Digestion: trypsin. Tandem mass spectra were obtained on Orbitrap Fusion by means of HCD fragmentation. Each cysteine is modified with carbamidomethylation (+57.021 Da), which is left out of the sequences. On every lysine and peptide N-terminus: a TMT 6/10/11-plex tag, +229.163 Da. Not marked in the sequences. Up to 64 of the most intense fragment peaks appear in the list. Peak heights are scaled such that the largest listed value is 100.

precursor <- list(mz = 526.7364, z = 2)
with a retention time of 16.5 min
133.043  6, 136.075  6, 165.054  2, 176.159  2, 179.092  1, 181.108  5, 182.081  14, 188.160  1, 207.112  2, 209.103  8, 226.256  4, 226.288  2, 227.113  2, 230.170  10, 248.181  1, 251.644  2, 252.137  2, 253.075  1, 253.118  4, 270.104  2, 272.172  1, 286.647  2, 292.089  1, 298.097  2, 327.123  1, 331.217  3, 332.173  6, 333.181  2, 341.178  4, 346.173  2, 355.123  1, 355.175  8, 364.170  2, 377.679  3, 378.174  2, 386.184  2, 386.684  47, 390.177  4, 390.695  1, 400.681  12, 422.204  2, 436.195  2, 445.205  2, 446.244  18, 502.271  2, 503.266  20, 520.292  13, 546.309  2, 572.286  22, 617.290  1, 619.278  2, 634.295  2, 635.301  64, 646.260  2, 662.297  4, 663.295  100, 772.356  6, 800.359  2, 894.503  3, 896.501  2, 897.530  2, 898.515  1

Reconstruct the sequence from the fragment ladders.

At charge 2+, a precursor m/z of 526.7364 gives a neutral mass of 1051.458 Da.

We read the y series from the C-terminus, starting from water plus a proton (19.018):
y1 182.081: +163.063 = Y
y2 253.118: +71.037 = A
y3 390.177: +137.059 = H
Gap from the last y ion to MH+: 662.29 = a gap (residues unknown)

Reading from the N-terminal end, the b series starts at a proton (1.007):
b1 331.217: +330.210 = T with the terminal +229.16
b2 446.244: +115.027 = D
b3 503.266: +57.022 = G
b4 663.295: +160.029 = C(+57.02)
b5 800.359: +137.064 = H
Mass difference, last b ion to MH+ minus H2O: 234.10 = perhaps A + Y, or F + S, or H + P (order unknown)

The assignment is TDGCHAY, and calculation gives its mass as 1051.460 Da.

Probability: 0.98
Assigned peaks:
ion	m/z
y1	182.08
y2	253.12
y3	390.18
b1	331.22
b2	446.24
b3	503.27
b4	663.30
b5	800.36
b5^2	400.68
b6^2	436.20
a4	635.30
a5	772.36
HA-CO internal	181.11
HA internal	209.10
CH internal	298.10
imm. C(cam)	133.04
imm. Y	136.08
whole tag	230.17